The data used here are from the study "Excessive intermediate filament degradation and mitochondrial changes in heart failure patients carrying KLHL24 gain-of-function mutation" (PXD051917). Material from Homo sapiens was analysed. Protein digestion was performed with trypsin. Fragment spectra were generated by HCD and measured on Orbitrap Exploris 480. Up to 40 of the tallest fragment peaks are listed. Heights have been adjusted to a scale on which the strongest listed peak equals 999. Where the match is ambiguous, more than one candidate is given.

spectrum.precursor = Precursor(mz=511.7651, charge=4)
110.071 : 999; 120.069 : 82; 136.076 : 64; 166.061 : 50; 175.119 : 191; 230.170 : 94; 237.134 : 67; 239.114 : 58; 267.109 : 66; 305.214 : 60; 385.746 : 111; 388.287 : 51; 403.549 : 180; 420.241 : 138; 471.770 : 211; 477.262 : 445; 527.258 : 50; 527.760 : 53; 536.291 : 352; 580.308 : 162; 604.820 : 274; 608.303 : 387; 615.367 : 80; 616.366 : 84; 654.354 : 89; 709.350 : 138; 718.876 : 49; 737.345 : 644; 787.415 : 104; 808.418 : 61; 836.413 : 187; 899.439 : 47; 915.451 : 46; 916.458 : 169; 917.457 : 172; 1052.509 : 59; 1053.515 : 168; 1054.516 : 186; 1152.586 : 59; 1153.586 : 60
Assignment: [TMTpro]-DGMEVHEGDK[TMTpro]YR - almost certain
Modifications: a TMTpro tag on the N-terminus and a TMTpro tag on K10
Elemental formula: C75[13C]14H140N20[15N]4O28S
Precursor mass error: -1.4 ppm
Matched intensity: 75%
Cleavages seen: 9 of 11
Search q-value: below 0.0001
Protein: Titin (TTN, Q8WZ42)
Taxon: Homo sapiens
Explained peaks: 110.071: imm H; 737.345: b4; 477.262: b2; 608.303: b3; 536.291: y6(2+); 604.820: y7(2+); 471.770: y5(2+); 175.119: y1; 836.413: b5; 403.549: y7(3+); 580.308: a3; 420.241: b1; 709.350: a4; 385.746: y3(2+); 654.354: y8(2+); 237.134: internal VH; 267.109: internal HE; 136.076: imm Y; 808.418: a5; 305.214: cleaved tag; 239.114: internal HE-CO; 718.876: y9(2+)